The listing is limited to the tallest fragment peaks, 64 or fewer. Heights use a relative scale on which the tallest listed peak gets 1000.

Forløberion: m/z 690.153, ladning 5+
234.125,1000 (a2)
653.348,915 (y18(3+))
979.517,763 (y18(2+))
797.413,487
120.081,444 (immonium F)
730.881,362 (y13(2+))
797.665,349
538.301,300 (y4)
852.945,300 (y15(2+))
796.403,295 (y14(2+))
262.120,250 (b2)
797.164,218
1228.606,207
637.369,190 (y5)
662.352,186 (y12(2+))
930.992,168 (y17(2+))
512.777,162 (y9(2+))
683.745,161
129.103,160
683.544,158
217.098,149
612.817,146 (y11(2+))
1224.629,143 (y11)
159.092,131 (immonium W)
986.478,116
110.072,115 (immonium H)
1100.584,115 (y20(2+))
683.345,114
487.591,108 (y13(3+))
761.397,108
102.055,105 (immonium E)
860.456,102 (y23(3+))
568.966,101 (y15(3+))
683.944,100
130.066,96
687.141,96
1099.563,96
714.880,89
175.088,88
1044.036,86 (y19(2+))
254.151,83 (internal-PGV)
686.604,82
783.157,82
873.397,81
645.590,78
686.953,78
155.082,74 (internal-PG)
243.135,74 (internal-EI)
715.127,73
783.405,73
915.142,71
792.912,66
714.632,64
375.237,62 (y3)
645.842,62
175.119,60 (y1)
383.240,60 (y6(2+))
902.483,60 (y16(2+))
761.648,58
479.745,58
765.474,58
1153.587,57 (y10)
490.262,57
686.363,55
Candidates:
1. NFGSWLYHEILEPGVLMHVAESGDKVYTVR (confidence 99%)
Modified residues: none | Monoisotopic mass: 3445.7129 Da | Backbone bonds with an ion: 19 of 29 | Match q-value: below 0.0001 | Protein: Sulfite reductase, dissimilatory-type subunit beta (dsvB, P45575) | Location: 37-66 | Species: Nitratidesulfovibrio vulgaris | Measured neutral mass: 3445.729 Da

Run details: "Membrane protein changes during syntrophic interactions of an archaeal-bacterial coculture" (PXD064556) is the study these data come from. Species in the dataset: Nitratidesulfovibrio vulgaris str. Hildenborough and Methanococcus maripaludis S2. The digestion used trypsin. The instrument in this experiment was Orbitrap Exploris 480; ions were fragmented by HCD.